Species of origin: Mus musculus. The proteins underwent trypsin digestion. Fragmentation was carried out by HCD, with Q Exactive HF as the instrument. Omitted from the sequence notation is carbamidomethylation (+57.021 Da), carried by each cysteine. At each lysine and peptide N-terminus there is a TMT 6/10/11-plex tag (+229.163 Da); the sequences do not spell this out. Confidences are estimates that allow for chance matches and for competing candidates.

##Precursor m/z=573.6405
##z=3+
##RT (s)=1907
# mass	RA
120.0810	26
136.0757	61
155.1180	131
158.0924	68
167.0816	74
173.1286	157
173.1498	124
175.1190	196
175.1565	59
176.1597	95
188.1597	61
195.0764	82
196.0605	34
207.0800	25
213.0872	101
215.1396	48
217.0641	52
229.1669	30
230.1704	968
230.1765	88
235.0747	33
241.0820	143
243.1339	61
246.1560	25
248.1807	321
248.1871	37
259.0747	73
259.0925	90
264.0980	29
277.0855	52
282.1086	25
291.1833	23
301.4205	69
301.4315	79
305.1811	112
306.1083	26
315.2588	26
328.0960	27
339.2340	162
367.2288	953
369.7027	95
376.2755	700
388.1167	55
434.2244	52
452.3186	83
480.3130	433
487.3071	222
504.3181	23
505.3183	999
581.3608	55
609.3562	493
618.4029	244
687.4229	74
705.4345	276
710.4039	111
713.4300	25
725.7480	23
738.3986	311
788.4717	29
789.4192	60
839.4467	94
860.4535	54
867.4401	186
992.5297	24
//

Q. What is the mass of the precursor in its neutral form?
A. 1717.900 Da. Working: subtract the proton mass 1.00728 from the m/z, then multiply by 3.

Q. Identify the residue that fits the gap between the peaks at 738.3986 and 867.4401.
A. The distance between the peaks is 129.0415, which fits the residue mass of glutamate (E), 129.0426.

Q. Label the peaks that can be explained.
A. 376.2755: y1; 505.3183: y2; 618.4029: y3; 705.4345: y4; 367.2288: b1; 480.3130: b2; 609.3562: b3; 305.1811: b3++; 738.3986: b4; 369.7027: b4++; 867.4401: b5; 434.2244: b5++; 487.3071: y2-H2O; 687.4229: y4-H2O; 788.4717: y5-CH4SO; 339.2340: a1; 452.3186: a2; 581.3608: a3; 710.4039: a4; 839.4467: a5; 207.0800: int(M[Oxidation]S-CO); 215.1396: int(LE-CO); 217.0641: int(M[Oxidation]S-H2O); 235.0747: int(M[Oxidation]S); 241.0820: int(EE-H2O); 243.1339: int(LE); 259.0747: int(EM[Oxidation]-H2O); 259.0925: int(EE); 277.0855: int(EM[Oxidation]); 230.1704: cleaved tag

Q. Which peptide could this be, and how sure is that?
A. HLEEEM[Oxidation]SLEK [firm]

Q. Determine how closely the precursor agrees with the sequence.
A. The m/z should be 573.6394 in theory, so the error is +2.0 ppm.

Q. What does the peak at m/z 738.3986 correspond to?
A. What appears at m/z 738.3986 is b4, namely the first 4 residues (HLEE), charge 1+.

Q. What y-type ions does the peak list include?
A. y1, y2, y3 and y4.